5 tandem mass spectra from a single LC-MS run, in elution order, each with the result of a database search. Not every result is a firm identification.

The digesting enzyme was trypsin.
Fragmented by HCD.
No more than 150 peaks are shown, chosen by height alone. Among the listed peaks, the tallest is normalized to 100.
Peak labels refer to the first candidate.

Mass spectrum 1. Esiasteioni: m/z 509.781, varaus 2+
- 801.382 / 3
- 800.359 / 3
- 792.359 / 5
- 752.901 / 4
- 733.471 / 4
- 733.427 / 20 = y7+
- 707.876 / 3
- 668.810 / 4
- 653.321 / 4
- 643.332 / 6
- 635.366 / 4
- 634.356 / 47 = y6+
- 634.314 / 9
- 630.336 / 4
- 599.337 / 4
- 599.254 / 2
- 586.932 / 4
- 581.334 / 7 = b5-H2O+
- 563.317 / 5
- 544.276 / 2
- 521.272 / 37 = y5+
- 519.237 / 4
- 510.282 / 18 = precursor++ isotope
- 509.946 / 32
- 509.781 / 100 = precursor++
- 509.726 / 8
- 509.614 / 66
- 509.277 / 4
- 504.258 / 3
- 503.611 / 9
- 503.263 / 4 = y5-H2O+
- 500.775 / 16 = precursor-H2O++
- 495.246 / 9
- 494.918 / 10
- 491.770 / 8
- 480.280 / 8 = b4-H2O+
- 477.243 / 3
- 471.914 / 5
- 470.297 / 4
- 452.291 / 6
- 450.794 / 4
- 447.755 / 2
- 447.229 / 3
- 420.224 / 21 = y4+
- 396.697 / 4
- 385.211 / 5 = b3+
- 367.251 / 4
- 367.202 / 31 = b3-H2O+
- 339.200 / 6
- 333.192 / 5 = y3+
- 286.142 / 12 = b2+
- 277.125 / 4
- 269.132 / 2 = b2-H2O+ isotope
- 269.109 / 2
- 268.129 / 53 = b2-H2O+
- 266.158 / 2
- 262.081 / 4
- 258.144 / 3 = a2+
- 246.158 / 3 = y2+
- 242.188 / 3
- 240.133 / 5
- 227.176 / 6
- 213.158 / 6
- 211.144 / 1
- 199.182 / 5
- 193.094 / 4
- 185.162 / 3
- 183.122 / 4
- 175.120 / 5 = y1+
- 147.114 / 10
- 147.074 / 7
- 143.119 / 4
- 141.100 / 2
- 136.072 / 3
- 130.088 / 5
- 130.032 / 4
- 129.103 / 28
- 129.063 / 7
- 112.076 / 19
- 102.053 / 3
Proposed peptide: [+27.9949]-EKVLTSSAR, 60%; EK[+27.9949]VLTSSAR, 25%
Positional isomers that this scan does not fully resolve.

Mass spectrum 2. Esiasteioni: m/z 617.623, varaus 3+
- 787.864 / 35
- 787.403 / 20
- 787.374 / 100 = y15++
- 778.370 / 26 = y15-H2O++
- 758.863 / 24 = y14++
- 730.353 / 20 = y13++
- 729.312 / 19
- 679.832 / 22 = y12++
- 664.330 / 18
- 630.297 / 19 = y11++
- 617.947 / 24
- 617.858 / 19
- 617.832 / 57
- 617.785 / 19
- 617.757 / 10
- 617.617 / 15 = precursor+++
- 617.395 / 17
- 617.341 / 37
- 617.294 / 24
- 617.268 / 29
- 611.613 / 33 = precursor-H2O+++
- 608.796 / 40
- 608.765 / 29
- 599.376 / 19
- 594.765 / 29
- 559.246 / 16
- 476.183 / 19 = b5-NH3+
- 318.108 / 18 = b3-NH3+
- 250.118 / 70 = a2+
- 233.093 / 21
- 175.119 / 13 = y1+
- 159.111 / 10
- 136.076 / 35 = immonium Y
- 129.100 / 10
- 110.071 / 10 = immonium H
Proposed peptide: NYGGTVAVTE[+14.0157]SGHTC[+57.0215]QR, 35%

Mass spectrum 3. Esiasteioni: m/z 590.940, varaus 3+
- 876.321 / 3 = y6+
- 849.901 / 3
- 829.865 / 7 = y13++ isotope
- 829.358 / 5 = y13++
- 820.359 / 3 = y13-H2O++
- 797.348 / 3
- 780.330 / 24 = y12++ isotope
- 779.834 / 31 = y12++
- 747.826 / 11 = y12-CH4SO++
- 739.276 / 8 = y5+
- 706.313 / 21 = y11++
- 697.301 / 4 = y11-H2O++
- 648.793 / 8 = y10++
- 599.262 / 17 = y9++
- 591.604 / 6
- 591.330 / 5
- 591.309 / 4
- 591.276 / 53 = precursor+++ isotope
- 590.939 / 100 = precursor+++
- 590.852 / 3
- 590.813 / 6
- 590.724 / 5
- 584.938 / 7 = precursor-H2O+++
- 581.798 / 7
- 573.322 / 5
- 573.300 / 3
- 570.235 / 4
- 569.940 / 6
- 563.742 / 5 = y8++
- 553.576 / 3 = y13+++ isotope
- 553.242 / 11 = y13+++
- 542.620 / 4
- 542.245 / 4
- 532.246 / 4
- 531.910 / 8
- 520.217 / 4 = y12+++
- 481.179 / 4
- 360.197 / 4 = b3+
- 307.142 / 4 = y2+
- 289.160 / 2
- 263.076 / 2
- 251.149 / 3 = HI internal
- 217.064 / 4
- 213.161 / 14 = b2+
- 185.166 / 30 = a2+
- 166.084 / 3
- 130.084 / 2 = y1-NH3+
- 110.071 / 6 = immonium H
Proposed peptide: LVM[+15.9949]DVAHIHE[+14.0157]EC[+57.0215]C[+57.0215]K, 45%; LVM[+15.9949]DVAHIHEE[+14.0157]C[+57.0215]C[+57.0215]K, 45%
Positional isomers that this scan does not fully resolve.

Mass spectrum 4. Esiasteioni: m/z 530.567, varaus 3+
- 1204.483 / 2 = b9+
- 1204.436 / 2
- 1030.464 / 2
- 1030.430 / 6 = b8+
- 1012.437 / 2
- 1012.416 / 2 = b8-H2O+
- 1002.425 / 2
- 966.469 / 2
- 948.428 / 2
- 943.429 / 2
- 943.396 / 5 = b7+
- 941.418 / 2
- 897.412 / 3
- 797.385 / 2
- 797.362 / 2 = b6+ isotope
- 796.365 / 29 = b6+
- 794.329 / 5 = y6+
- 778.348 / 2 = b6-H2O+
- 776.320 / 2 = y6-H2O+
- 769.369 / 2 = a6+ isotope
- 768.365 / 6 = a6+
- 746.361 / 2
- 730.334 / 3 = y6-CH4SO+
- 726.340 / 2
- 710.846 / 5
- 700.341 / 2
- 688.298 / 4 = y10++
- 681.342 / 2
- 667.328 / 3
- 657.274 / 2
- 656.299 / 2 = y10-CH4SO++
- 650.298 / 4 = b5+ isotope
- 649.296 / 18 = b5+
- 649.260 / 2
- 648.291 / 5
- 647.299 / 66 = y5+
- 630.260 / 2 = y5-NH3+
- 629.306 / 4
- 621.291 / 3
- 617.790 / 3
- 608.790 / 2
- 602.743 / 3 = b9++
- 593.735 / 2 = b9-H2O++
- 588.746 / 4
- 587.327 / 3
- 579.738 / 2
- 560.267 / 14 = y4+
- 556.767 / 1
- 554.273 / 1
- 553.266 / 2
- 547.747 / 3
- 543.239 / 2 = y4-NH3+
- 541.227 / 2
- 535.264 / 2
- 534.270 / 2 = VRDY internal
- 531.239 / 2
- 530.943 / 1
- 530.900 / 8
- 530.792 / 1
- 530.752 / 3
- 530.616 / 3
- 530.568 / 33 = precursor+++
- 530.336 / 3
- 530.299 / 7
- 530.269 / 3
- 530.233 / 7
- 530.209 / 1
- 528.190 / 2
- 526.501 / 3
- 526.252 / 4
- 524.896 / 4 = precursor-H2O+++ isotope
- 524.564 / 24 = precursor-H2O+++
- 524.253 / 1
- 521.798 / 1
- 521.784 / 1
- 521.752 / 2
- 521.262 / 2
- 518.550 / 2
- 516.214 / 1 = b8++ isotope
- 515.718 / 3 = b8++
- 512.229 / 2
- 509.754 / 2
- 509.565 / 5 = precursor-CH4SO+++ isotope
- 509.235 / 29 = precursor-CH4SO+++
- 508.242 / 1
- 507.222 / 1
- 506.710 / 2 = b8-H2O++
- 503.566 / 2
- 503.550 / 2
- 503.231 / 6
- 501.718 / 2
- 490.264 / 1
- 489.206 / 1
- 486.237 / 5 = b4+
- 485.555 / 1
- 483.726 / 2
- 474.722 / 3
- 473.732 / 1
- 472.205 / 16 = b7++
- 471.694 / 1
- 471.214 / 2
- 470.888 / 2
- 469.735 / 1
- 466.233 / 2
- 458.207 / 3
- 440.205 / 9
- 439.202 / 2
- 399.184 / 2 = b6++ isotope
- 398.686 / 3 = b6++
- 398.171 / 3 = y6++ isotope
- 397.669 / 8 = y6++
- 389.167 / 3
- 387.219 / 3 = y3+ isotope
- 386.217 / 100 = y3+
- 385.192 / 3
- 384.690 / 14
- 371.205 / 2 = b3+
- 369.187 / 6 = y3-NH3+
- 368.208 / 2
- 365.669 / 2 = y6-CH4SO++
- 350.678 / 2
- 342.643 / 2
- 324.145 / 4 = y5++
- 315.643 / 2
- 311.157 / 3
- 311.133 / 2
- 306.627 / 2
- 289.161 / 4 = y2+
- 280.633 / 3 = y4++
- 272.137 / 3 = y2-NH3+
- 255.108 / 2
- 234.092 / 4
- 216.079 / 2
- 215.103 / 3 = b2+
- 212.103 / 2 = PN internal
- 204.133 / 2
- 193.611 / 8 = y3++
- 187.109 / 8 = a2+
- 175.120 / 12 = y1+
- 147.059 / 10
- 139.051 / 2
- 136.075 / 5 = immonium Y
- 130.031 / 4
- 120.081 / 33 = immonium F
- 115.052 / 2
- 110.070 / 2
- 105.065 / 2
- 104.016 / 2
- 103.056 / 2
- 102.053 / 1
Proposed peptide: DVRDYFM[+15.9949]SC[+71.0371]PNR, 90%
PTMs: oxidation on M7 and propionamide on C9; Molecular formula: C66H100N20O22S2; Calculated monoisotopic mass: 1588.6762 Da; Order taken from the database: D1-V2

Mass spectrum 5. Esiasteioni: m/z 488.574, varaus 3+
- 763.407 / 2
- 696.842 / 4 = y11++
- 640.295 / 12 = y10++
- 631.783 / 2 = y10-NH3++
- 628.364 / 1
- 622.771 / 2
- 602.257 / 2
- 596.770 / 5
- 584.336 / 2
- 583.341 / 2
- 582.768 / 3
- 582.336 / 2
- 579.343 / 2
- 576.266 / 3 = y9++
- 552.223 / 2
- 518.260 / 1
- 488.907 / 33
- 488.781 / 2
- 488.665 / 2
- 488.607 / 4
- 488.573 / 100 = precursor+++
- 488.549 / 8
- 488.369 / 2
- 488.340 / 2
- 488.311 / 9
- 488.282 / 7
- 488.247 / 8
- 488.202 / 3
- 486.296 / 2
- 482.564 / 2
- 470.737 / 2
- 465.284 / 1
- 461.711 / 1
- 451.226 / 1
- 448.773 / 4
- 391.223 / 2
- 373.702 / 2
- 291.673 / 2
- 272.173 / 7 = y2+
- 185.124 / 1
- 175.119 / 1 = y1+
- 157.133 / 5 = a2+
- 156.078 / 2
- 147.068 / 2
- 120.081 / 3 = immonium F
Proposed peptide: AIQAAFFYLEPR with a calcium ion in place of two protons (+37.947 Da) (unlocalised), 40%